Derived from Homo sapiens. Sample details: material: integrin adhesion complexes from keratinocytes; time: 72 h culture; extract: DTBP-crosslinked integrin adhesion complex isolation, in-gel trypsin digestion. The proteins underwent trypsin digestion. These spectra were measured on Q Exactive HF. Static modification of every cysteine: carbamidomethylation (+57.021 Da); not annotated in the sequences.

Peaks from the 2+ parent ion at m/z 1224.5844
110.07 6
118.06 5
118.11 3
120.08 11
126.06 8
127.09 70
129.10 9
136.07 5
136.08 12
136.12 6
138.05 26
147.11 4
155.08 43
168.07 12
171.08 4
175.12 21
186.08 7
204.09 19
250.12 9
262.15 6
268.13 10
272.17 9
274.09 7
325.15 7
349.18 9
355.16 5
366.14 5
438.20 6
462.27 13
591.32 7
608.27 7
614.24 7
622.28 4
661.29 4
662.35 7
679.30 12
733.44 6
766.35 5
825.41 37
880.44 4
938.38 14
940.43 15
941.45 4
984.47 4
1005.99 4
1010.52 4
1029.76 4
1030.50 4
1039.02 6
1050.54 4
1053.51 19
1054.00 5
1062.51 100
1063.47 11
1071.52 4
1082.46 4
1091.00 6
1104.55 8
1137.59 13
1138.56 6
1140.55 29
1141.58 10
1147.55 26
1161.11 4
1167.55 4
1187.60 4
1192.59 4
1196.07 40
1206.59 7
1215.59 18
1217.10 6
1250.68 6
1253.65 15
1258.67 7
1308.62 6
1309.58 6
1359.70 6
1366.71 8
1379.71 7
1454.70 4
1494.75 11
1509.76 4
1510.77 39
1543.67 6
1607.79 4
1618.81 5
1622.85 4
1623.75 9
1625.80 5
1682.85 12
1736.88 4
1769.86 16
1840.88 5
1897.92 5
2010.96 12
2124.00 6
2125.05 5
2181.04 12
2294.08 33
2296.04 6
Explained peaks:
y1: 175.12
y2: 262.15
y3: 349.18
y4: 462.27
y5: 591.32
y6: 662.35
y7: 825.41
y8: 940.43
y9: 1053.51
y10: 1140.55
y11: 1253.65
y12: 1366.71
y14: 1510.77
y15: 1625.80
y16: 1682.85
y17: 1769.86
y18: 1840.88
y19: 1897.92
y20: 2010.96
y20(2+): 1005.99
y21: 2124.00
y21(2+): 1062.51
y22: 2181.04
y22(2+): 1091.00
y23: 2294.08
y23(2+): 1147.55
y24(2+): 1196.07
b2: 155.08
b3: 268.13
b4: 325.15
b5: 438.20
b7: 608.27
b8: 679.30
b9: 766.35
b11: 938.38
b15: 1308.62
b18: 1623.75
y15-18: 1607.79
y21-17(2+): 1054.00
b3-18: 250.12
b8-18: 661.29
a2: 127.09
prec-18(2+): 1215.59
internal P(ox)G: 171.08
Y immonium: 136.08
Proposed sequence: GPP(ox)GP(ox)P(ox)GASGDGSLLSLDYAELSSR, probability 90%
Modified residues: oxidation on P3, oxidation on P5 and oxidation on P6
Elemental formula: C103H162N28O41
Calculated mass: 2447.1452 Da
Mass error: +3.7 ppm
Share of listed intensity explained: 67%
Backbone bonds with an ion: 23 of 24
Protein: Collagen alpha-1(XVII) chain (COL17A1, Q9UMD9)
Measured neutral mass: 2447.154 Da
Order not fixed by the main ion series: G12-S13